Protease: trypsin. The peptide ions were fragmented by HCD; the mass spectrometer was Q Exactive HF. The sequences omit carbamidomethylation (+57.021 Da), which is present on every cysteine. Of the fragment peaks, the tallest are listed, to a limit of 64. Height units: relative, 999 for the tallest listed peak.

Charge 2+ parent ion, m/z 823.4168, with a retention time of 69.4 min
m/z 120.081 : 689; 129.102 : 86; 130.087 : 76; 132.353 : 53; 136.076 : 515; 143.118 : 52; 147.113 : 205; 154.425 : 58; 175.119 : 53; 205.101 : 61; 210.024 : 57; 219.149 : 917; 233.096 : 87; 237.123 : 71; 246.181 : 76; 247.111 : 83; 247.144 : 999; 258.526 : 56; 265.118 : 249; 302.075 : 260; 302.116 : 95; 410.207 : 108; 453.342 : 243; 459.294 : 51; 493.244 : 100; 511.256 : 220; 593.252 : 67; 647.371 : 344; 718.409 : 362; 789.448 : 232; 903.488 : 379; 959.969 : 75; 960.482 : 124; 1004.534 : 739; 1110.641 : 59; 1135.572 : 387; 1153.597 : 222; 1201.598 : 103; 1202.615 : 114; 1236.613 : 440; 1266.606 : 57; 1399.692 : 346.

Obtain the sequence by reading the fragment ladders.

For precursor m/z 823.4168 and charge 2+: neutral mass 1644.819 Da.

y ladder (C-terminus first), start = water + proton (19.018):
y1 147.113: +128.095 = K
y2 246.181: +99.068 = V
y4 459.294: +213.113 = a gap, perhaps G + R, or N + V
y6 647.371: +188.077 = a gap, perhaps G + M, or S + T
y7 718.409: +71.038 = A
y8 789.448: +71.039 = A
y9 903.488: +114.040 = N
y10 1004.534: +101.046 = T
y11 1135.572: +131.038 = M
y12 1236.613: +101.041 = T
y13 1399.692: +163.079 = Y
From the final y ion to the whole peptide (MH+): 246.13 = a gap, perhaps F + V

Start at 1.007 (a proton) and follow the b series from the N-terminus:
b2 247.144: +246.137 = a gap, perhaps F + V
b3 410.207: +163.063 = Y
b4 511.256: +101.049 = T

These steps get as far as <gap 246.137>YTMTNAA<gap 188.077><gap 213.113>VK, leaving the gaps open.

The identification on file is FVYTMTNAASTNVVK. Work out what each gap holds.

- FV: calculated 246.137, observed 246.137
- ST: calculated 188.080, observed 188.077
- NV: calculated 213.111, observed 213.113
Calculated mass 1644.818 Da; observed 1644.819 Da.

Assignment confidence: firm
Ions assigned:
120.081,Imm-F
129.102,y1-H2O
130.087,y1-NH3
136.076,Imm-Y
147.113,y1
205.101,internal TM-CO
219.149,a2
233.096,internal TM
237.123,internal YT-CO
246.181,y2
247.144,b2
265.118,internal YT
410.207,b3
459.294,y4
493.244,b4-H2O
511.256,b4
647.371,y6
718.409,y7
789.448,y8
903.488,y9
1004.534,y10
1135.572,y11
1236.613,y12
1399.692,y13